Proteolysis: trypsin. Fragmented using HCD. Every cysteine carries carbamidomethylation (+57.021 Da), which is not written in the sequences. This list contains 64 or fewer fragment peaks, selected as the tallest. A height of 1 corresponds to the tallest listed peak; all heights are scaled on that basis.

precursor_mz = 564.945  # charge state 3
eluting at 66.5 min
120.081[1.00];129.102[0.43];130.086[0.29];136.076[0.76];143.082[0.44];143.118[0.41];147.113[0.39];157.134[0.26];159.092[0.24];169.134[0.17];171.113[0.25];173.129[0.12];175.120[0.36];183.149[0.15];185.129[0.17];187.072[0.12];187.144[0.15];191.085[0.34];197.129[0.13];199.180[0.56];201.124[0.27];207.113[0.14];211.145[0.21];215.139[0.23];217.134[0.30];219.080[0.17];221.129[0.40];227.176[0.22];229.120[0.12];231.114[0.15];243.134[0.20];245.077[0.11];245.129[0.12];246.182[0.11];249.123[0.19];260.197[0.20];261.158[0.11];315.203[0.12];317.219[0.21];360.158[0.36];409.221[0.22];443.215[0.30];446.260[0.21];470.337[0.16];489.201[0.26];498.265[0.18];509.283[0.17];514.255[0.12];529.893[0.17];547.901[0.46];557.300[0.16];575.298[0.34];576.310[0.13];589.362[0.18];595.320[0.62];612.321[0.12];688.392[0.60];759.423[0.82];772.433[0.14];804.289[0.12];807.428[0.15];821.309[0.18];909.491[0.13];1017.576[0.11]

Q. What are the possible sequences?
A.
  SMNPFDEIALEEAVK	99%

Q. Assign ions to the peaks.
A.
147.113 y1
246.182 y2
317.219 y3
446.260 y4
575.298 y5
688.392 y6
759.423 y7
219.080 b2
821.309 b7
129.102 y1-H2O
130.086 y1-NH3
557.300 y5-H2O
804.289 b7-NH3
191.085 a2
360.158 internal PFD
443.215 internal ALEE
489.201 internal PFDE
120.081 F immonium

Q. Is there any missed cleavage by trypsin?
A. No.

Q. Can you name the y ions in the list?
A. y1, y2, y3, y4, y5, y6 and y7.

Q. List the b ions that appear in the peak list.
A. b2 and b7.